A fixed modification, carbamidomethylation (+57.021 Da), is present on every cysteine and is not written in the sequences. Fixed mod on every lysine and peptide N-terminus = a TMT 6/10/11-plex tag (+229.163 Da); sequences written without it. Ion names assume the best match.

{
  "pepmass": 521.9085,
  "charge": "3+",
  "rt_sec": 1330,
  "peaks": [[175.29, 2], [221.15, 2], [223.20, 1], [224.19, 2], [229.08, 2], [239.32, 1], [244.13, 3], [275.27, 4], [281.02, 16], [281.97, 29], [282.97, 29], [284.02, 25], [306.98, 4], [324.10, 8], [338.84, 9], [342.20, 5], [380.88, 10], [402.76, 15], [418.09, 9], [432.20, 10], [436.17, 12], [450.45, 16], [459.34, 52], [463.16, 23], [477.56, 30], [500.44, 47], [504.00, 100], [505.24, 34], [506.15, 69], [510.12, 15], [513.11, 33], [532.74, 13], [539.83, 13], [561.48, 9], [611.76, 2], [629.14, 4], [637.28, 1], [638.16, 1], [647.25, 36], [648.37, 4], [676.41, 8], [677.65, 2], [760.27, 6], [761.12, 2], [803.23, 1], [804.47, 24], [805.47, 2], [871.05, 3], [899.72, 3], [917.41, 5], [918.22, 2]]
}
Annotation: y2+ +S[Phospho]R (342.20), y4+ +GT (500.44), y5+ +M[Oxidation] (647.25), y6+ +L (760.27), y6++ (380.88), b4+ (676.41), b4++ (338.84), b5+ +Q (804.47), b5++ (402.76), b6+ +L (917.41), b6++ (459.34), b7++ +M[Oxidation] (532.74), y2-H3PO4+ (244.13), y5-H3PO4++ (275.27), y9-H3PO4++ (510.12), b6-H2O+ (899.72), b6-H2O++ (450.45), y5++ or y2-H2O+ (324.10), b3+ or b8++ (561.48), y5+ iso1 (648.37), y6+ iso1 (761.12), b5+ iso1 (805.47), b6+ iso1 (918.22)
Plausible peptides:
  AM[Oxidation]LDQLM[Oxidation]GTS[Phospho]R 98%
Modifications: oxidation on M2, oxidation on M7 and phosphorylation on S10; Elemental formula: C57[13C]4H108N16[15N]O24PS2; Intensity explained: 39%; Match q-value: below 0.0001; Species: Homo sapiens

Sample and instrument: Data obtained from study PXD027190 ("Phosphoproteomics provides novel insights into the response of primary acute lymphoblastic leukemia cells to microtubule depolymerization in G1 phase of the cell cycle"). Biological source: Homo sapiens. The sample: strain: ALL-5 primary acute lymphoblastic leukemia cells; material: cells (G1 phase, elutriated); health: acute lymphoblastic leukemia; medium: Iscove's Modified Dulbecco's Medium with supplements; extract: phosphopeptide enriched (TiO2 and Fe-NTA). Protease: trypsin. Acquisition was done on Orbitrap Fusion Lumos. Fragments were measured at unit resolution, so match them within 0.5 m/z.